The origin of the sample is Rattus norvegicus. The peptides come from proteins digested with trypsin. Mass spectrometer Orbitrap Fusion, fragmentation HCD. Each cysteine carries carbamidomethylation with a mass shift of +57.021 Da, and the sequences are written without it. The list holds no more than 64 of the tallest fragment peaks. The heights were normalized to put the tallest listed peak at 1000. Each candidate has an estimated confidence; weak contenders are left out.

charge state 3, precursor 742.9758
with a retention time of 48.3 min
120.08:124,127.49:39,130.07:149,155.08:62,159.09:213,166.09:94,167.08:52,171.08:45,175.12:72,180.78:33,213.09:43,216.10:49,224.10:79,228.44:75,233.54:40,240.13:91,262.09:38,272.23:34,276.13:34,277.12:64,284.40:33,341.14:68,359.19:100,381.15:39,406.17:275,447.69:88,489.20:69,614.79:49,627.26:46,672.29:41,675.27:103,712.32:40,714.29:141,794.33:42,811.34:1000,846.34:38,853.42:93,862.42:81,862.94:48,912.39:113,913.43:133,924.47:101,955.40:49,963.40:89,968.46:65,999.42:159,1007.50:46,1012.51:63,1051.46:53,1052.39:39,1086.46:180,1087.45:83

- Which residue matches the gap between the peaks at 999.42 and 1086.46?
  Subtraction gives 87.04, which matches the residue mass of serine (S) (87.03).

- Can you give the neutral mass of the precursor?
  2225.906 Da, found by subtracting 1.00728 from the m/z and multiplying the difference by 3.

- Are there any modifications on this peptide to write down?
  No modification to report.

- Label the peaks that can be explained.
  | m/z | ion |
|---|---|
| 175.12 | y1 +R |
| 627.26 | y4 +CYE |
| 714.29 | y5 +S |
| 811.34 | y6 +P |
| 406.17 | y6(2+) |
| 912.39 | y7 +T |
| 999.42 | y8 +S |
| 1086.46 | y9 +S |
| 359.19 | b4 |
| 955.40 | b9 |
| 447.69 | y7-18(2+) |
| 846.34 | y14-17(2+) |
| 240.13 | b3-18 |
| 262.09 | internal-TC |
| 159.09 | imm. W |

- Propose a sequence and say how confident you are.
  GSITCTYDGWSSTPSCYER, probability 0.99

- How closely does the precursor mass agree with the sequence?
  m/z (calc) = 742.9737; error = +2.8 ppm.